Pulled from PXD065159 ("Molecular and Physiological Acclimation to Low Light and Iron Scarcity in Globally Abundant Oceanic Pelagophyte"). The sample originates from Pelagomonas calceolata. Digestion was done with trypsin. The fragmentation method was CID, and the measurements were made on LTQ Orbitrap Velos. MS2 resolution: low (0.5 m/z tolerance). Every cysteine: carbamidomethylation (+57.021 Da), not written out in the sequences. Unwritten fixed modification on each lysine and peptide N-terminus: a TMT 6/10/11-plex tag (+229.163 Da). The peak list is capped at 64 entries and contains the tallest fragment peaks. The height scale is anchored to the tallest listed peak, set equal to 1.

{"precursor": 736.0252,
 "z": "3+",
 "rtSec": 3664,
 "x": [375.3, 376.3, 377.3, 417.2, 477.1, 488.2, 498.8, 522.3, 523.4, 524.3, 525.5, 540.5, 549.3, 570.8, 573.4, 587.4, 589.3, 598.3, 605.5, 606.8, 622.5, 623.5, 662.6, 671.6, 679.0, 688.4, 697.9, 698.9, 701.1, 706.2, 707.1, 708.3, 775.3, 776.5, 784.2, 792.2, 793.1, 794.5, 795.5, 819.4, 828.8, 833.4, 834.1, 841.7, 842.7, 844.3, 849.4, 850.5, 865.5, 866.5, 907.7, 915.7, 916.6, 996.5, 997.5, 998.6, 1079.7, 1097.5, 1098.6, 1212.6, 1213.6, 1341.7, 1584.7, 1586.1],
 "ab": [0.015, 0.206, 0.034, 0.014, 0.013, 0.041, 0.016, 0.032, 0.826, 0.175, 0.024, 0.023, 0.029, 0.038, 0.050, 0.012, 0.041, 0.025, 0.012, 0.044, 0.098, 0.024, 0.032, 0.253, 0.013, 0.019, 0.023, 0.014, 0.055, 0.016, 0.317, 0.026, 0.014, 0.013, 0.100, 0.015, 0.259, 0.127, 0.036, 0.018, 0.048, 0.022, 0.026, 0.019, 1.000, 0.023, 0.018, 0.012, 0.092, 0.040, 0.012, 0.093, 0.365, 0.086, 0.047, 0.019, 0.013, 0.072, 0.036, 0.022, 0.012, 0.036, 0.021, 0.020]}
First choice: DLDYEMTDEAGDVFK, very high
Modified residues: only the fixed ones; Molecular formula: C91[13C]8H150N18[15N]2O34S; Intensity explained: 79%; Cleavages seen: 9 of 14; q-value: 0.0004; Protein match: AAA+ ATPase domain-containing protein (PECAL_3P11740, A0A8J2WWG8); Location: 361-375; Taxon: Pelagomonas calceolata; Neutral mass: 2205.054 Da; Order not fixed by the main ion series: D1-D3, Y4-M6, G11-D12
Labelled peaks: 376.3 y1 | 523.4 y2 | 622.5 y3 | 794.5 y5 | 865.5 y6 | 573.4 b3 | 996.5 b6 | 1097.5 b7 | 549.3 b7^2 | 1212.6 b8 | 606.8 b8^2 | 707.1 b10^2 | 1584.7 b12 | 793.1 b12^2 | 842.7 b13^2 | 915.7 b14^2 | 540.5 b7-H2O^2 | 697.9 b10-H2O^2 | 784.2 b12-H2O^2 | 833.4 b13-H2O^2 | 671.6 y10^2 or b9^2 | 377.3 y1 iso1 | 524.3 y2 iso1 | 623.5 y3 iso1 | 795.5 y5 iso1 | 866.5 y6 iso1 | 997.5 b6 iso1 | 1098.6 b7 iso1 | 1213.6 b8 iso1